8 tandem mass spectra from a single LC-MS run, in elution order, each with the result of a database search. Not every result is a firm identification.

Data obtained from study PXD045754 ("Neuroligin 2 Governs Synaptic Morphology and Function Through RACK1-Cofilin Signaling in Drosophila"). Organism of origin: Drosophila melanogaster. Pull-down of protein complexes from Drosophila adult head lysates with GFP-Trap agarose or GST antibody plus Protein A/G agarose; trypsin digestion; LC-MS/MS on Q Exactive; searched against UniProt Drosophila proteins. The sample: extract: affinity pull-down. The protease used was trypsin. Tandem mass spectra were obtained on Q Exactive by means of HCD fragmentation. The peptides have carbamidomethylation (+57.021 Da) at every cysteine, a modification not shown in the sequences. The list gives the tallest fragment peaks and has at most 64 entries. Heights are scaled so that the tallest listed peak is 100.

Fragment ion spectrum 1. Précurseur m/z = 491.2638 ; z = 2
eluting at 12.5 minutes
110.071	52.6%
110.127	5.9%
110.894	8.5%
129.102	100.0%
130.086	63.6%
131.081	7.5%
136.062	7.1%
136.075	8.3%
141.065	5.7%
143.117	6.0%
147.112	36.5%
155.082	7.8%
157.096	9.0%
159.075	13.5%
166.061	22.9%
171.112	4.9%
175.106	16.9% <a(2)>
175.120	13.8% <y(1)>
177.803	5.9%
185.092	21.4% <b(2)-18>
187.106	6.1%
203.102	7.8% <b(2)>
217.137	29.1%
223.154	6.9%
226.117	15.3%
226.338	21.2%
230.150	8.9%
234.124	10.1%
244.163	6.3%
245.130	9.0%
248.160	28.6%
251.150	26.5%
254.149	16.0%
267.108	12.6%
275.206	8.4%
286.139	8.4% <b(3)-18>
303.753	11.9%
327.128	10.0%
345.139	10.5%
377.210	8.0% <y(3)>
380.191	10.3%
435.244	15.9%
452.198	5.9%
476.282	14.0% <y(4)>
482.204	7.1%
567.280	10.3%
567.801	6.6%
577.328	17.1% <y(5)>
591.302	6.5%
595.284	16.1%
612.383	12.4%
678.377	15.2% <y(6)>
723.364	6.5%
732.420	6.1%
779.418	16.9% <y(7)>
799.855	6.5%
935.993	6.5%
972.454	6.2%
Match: TTTTTVTTR (prob. 98%)

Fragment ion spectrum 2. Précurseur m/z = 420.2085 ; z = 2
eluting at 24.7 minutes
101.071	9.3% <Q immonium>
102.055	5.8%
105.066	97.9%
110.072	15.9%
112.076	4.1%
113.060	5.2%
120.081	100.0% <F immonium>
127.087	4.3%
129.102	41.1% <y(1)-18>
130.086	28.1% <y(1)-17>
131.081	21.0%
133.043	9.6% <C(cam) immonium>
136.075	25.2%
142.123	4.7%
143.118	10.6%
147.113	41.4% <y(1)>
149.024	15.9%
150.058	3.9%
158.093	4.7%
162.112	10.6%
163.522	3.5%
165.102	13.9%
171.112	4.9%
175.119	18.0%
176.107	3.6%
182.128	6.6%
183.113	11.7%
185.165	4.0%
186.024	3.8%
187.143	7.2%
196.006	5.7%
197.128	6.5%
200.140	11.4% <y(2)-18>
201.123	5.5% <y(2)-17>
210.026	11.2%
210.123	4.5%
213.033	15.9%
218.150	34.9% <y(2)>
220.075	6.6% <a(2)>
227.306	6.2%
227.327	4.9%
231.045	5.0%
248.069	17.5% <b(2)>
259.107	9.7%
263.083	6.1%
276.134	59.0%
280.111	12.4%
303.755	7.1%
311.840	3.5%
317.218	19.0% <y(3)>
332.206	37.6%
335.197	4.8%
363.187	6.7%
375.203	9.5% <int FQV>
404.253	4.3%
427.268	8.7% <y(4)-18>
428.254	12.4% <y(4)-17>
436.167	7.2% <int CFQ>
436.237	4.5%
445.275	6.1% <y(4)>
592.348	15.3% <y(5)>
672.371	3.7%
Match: SCFQVAK (prob. 90%)

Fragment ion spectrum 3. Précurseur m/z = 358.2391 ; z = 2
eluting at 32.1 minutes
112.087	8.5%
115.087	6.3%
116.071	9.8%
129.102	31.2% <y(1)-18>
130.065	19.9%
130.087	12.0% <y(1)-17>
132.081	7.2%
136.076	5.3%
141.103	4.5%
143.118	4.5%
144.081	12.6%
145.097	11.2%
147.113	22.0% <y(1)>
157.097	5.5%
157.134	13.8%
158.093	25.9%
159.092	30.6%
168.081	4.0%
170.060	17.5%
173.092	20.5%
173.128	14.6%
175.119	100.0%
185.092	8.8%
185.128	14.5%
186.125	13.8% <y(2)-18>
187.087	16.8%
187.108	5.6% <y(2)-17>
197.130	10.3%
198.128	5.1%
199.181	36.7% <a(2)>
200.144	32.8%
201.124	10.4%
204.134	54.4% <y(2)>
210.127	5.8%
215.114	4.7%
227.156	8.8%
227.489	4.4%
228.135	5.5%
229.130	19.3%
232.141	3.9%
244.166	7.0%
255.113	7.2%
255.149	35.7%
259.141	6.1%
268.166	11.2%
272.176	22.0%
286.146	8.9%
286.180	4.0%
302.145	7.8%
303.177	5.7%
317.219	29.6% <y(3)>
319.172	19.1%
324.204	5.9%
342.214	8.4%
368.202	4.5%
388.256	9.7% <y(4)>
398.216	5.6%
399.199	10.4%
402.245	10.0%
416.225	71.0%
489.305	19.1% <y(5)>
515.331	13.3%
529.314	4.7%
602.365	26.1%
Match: IITALGK (prob. 90%)

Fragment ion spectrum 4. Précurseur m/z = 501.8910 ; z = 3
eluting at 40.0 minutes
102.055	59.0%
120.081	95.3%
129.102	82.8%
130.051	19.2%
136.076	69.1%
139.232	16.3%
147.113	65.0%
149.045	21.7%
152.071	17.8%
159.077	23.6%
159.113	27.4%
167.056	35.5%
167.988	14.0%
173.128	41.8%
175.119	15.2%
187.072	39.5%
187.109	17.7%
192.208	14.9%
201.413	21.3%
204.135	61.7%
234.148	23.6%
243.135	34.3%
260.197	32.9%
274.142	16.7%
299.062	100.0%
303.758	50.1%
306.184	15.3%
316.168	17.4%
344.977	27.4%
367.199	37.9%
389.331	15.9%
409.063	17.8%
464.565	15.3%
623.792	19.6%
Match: unknown

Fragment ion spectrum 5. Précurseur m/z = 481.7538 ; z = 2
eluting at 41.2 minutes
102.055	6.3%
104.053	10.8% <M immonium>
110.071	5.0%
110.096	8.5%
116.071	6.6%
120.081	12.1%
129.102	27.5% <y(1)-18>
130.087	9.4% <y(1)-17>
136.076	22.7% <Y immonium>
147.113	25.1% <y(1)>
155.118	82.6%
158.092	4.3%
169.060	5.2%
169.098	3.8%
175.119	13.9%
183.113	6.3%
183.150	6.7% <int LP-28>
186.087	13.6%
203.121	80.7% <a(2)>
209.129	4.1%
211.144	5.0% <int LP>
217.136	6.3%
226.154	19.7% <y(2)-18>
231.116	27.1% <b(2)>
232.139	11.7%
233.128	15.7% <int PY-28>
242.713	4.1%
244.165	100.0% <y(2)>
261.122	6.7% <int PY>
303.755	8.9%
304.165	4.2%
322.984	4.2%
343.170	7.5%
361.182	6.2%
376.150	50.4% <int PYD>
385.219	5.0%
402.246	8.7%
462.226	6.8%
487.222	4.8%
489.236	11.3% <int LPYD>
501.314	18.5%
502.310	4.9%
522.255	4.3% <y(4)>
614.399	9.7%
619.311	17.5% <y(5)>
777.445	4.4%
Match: VMLPYDPK (prob. 90%)

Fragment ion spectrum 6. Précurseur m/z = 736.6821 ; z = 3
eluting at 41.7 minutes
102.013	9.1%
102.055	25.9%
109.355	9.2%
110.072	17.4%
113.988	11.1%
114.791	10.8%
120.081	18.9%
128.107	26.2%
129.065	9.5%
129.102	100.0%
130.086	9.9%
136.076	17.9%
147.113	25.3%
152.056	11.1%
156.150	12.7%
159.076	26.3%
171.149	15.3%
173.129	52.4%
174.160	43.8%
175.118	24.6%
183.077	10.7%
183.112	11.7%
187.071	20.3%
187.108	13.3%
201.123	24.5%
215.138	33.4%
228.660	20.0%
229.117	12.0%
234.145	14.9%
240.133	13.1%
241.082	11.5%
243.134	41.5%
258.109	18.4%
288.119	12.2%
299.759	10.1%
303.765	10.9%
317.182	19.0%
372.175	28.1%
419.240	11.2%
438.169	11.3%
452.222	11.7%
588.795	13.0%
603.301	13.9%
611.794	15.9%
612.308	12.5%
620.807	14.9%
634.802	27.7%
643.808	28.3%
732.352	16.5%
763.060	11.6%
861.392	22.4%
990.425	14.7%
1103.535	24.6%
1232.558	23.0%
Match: none found

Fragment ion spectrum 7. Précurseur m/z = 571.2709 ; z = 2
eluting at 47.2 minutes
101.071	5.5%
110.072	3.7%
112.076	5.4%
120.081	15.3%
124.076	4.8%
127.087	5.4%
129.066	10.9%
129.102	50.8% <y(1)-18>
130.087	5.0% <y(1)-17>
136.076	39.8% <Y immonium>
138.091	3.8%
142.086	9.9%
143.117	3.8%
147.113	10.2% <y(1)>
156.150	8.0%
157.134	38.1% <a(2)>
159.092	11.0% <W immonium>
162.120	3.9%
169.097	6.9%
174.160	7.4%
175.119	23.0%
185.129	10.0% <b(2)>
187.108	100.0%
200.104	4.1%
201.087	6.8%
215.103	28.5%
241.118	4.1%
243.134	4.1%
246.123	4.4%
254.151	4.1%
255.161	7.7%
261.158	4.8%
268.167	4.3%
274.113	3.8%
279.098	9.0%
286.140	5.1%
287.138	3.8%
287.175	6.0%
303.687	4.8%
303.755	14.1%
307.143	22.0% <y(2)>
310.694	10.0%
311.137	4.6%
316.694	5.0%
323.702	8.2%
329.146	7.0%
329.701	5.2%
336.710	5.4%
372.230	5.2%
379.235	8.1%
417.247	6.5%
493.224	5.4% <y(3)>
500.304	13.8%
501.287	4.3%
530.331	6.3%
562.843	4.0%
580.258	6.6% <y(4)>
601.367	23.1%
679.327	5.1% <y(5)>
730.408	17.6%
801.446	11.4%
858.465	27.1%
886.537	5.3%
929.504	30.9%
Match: AIYDVSWCK (prob. 90%)

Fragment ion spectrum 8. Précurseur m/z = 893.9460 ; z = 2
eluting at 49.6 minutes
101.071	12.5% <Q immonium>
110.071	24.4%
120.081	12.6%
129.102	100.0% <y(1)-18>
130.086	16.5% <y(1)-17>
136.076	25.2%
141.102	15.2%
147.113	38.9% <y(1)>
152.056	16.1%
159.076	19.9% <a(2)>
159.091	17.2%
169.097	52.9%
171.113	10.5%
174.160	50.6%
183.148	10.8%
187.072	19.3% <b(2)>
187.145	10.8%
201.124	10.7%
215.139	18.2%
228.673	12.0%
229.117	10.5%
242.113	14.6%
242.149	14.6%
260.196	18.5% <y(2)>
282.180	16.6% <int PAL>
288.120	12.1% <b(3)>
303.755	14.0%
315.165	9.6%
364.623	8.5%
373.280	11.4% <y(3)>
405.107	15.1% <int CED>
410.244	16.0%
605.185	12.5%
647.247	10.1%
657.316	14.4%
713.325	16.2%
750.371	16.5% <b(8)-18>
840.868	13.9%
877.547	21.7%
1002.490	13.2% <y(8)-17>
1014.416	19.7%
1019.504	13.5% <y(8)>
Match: DATPALQAECEDIIIK (prob. 70%)